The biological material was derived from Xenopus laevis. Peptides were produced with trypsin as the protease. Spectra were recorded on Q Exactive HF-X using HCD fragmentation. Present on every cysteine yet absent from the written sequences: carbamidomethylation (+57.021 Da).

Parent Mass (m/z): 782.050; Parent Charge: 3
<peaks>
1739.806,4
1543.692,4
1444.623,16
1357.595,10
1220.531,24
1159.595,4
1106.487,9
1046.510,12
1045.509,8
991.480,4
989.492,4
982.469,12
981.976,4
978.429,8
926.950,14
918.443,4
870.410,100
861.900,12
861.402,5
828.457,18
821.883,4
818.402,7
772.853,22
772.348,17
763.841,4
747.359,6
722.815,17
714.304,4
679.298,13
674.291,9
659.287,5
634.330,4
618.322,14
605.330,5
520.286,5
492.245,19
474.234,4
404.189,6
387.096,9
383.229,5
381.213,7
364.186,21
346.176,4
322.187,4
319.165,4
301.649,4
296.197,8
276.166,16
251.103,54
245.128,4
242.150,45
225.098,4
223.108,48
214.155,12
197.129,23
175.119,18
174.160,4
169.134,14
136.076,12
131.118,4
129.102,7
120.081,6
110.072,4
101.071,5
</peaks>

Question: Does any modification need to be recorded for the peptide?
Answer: No.

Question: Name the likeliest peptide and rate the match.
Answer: SYIQIPVVSHNQCAETLNDR
Estimated probability: 99%

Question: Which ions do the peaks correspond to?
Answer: 175.119 [y1 +R], 404.189 [y3 +ND], 618.322 [y5 +TL], 747.359 [y6 +E], 818.402 [y7 +A], 978.429 [y8 +C], 1106.487 [y9 +Q], 1220.531 [y10 +N], 1357.595 [y11 +H], 679.298 [y11 2+], 1444.623 [y12 +S], 722.815 [y12 2+], 1543.692 [y13 +V], 772.348 [y13 2+], 821.883 [y14 2+ +V], 1739.806 [y15 +P], 870.410 [y15 2+], 926.950 [y16 2+ +I], 251.103 [b2 +SY], 364.186 [b3 +I], 492.245 [b4 +Q], 605.330 [b5 +I], 714.304 [y12-NH3 2+], 763.841 [y13-NH3 2+], 861.402 [y15-H2O 2+], 861.900 [y15-NH3 2+], 918.443 [y16-NH3 2+], 981.976 [y17-H2O 2+], 982.469 [y17-NH3 2+], 346.176 [b3-H2O], 474.234 [b4-H2O], 223.108 [a2], 169.134 [internal PV-CO], 197.129 [internal PV], 214.155 [internal IQ-CO], 225.098 [internal SH], 242.150 [internal IQ], 296.197 [internal PVV], 383.229 [internal PVVS], 520.286 [internal PVVSH], 634.330 [internal PVVSHN], 101.071 [imm(Q)], 110.072 [imm(H)], 136.076 [imm(Y)], 772.853 [y13 2+ 13C]

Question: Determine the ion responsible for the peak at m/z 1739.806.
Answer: Identity of m/z 1739.806: y15 - the last 15 residues (PVVSHNQCAETLNDR), charge 1+.

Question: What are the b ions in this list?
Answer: b2, b3, b4 and b5.

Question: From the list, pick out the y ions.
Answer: y1, y3, y5, y6, y7, y8, y9, y10, y11, y12, y13, y14, y15 and y16.

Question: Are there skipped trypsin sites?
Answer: No.